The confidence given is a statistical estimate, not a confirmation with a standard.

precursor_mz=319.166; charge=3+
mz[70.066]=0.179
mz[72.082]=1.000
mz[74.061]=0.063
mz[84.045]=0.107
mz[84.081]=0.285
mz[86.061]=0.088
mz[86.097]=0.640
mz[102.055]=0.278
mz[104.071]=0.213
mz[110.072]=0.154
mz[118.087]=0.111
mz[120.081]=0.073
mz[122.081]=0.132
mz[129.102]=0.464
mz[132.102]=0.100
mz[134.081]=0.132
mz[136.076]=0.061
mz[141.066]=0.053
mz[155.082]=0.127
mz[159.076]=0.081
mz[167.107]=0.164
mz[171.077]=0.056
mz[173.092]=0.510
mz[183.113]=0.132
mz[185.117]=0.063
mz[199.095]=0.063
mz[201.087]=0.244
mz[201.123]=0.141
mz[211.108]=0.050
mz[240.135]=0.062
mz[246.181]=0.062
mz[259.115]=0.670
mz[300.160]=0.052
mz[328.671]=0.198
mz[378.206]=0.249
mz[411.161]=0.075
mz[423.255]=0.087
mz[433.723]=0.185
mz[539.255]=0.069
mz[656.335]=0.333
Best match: AEVGSHEKV (0.99)
PTMs: none; Formula: C40H66N12O15; Theoretical neutral mass: 954.4771 Da; Bond coverage: 4 of 8; Residues whose order the peaks leave open: A1-E2, G4-E7
Matched peaks: [(72.082, "imm V"), (84.045, "imm E-H2O"), (84.081, "imm K-NH3"), (102.055, "imm E"), (110.072, "imm H"), (118.087, "y1"), (173.092, "a2"), (201.087, "b2"), (246.181, "y2"), (300.160, "b3"), (328.671, "y6²⁺"), (378.206, "y7²⁺"), (411.161, "int(GSHE)"), (433.723, "y8-H2O²⁺"), (656.335, "y6")]

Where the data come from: Sample organism: Homo sapiens. Sample details: strain: HMy2.C1R transfected with HLA-B*40:02; material: B lymphoblastoid cells; extract: HLA class I-bound peptides (W6/32 immunoaffinity, acid elution). No protease step here; the peptides were measured undigested. Fragmentation: HCD; instrument: Q Exactive.